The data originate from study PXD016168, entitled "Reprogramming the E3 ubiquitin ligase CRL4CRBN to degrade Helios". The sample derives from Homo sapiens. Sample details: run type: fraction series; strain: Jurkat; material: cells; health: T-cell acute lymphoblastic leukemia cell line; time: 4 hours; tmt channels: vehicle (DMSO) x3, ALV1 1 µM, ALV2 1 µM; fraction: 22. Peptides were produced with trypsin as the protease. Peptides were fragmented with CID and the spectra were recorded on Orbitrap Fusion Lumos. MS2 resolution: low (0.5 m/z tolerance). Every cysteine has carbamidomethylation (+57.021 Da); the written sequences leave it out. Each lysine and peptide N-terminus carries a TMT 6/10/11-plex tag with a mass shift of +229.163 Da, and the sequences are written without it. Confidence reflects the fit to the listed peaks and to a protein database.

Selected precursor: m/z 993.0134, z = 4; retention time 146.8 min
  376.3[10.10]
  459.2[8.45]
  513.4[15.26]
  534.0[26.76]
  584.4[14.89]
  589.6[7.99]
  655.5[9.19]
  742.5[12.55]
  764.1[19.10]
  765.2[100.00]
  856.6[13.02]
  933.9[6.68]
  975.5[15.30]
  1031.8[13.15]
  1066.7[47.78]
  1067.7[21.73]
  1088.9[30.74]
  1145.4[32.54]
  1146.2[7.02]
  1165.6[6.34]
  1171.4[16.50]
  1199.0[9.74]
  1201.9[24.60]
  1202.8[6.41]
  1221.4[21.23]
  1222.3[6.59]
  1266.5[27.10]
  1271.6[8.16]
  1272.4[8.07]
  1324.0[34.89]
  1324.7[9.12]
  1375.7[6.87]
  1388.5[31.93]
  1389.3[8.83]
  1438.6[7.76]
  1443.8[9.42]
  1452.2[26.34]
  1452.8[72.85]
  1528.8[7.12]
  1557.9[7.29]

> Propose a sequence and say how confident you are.
NDQNNCPVKPCYLNILEDEQPLNSAAHK, 0.99

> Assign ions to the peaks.
376.3 = y1, 513.4 = y2, 584.4 = y3, 655.5 = y4, 742.5 = y5, 856.6 = y6, 1066.7 = y8, 534.0 = y8^2, 1221.4 = y19^2, 933.9 = y20^3, 459.2 = b2, 975.5 = b6, 1528.8 = b9, 765.2 = b9^2, 1031.8 = b13^2, 1088.9 = b14^2, 1145.4 = b15^2, 1201.9 = b16^2, 1266.5 = b17^2, 1324.0 = b18^2, 1388.5 = b19^2, 1452.2 = b20^2, 1199.0 = b27^3, 1171.4 = y26^3 or b8, 1067.7 = y8+i

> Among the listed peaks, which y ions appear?
y1, y2, y3, y4, y5, y6, y8, y19 and y20.

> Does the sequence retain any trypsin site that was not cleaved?
No site was missed.